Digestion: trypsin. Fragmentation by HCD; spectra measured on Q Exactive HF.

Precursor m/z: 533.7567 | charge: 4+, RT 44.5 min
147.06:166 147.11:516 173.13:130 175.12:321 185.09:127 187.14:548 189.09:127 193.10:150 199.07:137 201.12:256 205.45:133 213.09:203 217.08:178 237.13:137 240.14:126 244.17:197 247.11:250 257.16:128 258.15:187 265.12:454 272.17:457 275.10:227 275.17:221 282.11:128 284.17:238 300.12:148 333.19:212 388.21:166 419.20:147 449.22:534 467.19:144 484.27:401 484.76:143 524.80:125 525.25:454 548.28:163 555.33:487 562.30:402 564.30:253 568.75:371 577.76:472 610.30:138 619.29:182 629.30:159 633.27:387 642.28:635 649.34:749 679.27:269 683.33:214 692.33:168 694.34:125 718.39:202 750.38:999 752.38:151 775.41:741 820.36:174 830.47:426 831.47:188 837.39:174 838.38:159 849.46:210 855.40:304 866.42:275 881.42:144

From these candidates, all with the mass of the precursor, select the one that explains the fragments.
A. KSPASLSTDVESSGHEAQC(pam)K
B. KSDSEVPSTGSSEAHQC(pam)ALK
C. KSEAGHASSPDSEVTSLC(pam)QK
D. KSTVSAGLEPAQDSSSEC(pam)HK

C

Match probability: 90%
Ions assigned:
y1 147.11
y2 275.17
y3 449.22
y4 562.30
y5 649.34
y6 750.38
y7 849.46
b6 610.30
b9 855.40
b12^2 577.76
b13^2 642.28
y2-18 257.16
y2-17 258.15
b9-18 837.39
b9-17 838.38
b9-18^2 419.20
b12-18^2 568.75
b13-18^2 633.27
SPD-18 internal 282.11
SPD internal 300.12